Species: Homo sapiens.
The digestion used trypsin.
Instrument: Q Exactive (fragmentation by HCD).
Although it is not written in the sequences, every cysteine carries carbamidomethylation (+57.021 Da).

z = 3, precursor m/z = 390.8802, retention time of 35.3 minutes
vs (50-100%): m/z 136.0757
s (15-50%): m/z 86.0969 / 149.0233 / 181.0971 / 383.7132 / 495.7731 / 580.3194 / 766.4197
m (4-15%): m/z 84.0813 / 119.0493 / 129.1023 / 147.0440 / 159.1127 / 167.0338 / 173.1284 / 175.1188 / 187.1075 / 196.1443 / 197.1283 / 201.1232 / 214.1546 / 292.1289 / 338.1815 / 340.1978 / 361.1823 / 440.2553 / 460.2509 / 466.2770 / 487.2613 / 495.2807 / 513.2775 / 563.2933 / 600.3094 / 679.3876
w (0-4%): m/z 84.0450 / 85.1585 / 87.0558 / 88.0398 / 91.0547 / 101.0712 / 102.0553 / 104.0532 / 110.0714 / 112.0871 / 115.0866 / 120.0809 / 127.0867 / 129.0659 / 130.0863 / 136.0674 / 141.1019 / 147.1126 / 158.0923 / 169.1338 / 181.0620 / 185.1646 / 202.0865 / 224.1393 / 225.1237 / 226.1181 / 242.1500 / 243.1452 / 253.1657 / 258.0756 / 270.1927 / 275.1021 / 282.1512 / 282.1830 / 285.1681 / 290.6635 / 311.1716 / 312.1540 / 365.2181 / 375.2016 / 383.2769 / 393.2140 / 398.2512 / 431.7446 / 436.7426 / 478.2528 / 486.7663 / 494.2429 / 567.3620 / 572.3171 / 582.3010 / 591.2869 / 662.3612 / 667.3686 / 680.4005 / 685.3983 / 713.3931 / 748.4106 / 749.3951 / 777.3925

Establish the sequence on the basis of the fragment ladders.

Precursor record: m/z 390.8802 | charge 3+ | neutral mass 1169.619 Da.

y ions, from the C-terminus, starting at water plus a proton (19.018):
y1 175.1188: +156.1010 = R
y2 338.1815: +163.0627 = Y
y3 466.2770: +128.0955 = K
y4 580.3194: +114.0424 = N
y5 679.3876: +99.0682 = V
y6 766.4197: +87.0321 = S
Difference between MH+ and the last y ion: 404.21 = a stretch that the mass alone does not identify

Putting the steps together: [gap 404.21]SVNKYR. This is not a full sequence.

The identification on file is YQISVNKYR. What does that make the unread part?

YQI accounts for the 404.21 gap (calc. 404.206).
The peptide's calculated mass is 1169.619 Da.

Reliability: firm
Peak annotations: 136.0757 imm Y | 86.0969 imm L/I | 766.4197 y6 | 580.3194 y4 | 495.7731 y8-NH3^2 | 383.7132 y6^2 | 175.1188 y1 | 338.1815 y2 | 679.3876 y5 | 440.2553 y7^2 | 466.2770 y3 | 159.1127 internal SV-CO | 84.0813 imm K-NH3 | 292.1289 b2 | 495.2807 y8-H2O^2 | 214.1546 internal QI-CO | 563.2933 y4-NH3 | 173.1284 internal IS-CO | 187.1075 internal SV | 340.1978 y5^2 | 201.1232 internal IS | 290.6635 y4^2 | 749.3951 y6-NH3 | 84.0450 imm Q-NH3 | 275.1021 b2-NH3 | 87.0558 imm N | 101.0712 imm Q | 375.2016 y6-NH3^2 | 112.0871 imm R-NH3 | 243.1452 internal NK | 158.0923 y1-NH3 | 431.7446 y7-NH3^2 | 662.3612 y5-NH3 | 242.1500 internal QI | 282.1512 y4-NH3^2 | 748.4106 y6-H2O
Likely interfering peptide: RQLDSIVGER, charge 3, m/z 391.55; its peaks: 285.1681 b2 | 361.1823 y3 | 398.2512 b3 | 460.2509 y4 | 513.2775 b4 | 600.3094 b5 | 713.3931 b6